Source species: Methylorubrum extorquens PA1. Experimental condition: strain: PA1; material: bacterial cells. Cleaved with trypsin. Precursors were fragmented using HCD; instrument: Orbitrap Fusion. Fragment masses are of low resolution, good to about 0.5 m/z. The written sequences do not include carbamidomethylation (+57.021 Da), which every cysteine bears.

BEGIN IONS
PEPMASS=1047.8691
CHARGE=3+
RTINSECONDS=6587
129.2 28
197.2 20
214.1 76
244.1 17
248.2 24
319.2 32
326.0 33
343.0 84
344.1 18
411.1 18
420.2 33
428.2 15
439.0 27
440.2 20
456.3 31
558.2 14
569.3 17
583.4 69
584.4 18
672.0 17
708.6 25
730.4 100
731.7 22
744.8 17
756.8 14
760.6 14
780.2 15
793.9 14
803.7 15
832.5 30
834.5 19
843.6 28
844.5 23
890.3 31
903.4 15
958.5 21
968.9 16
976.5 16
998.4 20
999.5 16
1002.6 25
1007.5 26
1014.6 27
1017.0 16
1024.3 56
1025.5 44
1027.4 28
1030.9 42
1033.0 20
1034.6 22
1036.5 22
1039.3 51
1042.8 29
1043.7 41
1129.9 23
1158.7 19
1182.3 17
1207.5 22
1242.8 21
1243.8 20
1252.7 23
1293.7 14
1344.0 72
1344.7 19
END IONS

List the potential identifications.
VNELTTEDIVKLVEVDGEEWLFYTATK, very high, 99%

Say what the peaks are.
248.2,y2
319.2,y3
420.2,y4
583.4,y5
730.4,y6
843.6,y7
1158.7,y9
1344.7,y11
1014.6,y17 2+
1344.0,y23 2+
214.1,b2
343.0,b3
456.3,b4
197.2,b2-NH3
998.4,b9-NH3
1242.8,y21 2+ or b11
584.4,y5 iso1
999.5,b9-NH3 iso1

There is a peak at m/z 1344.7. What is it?
The peak at m/z 1344.7 is the ion y11, which here means the last 11 residues (GEEWLFYTATK), charge 1+.

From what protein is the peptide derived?
Acyl CoA:acetate/3-ketoacid CoA transferase (KEC54_11815, A0A1P8QV87), residues 144 to 170; the same sequence is also encoded elsewhere (other genes: 1).

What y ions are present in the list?
y2, y3, y4, y5, y6, y7, y9, y11, y17 and y23.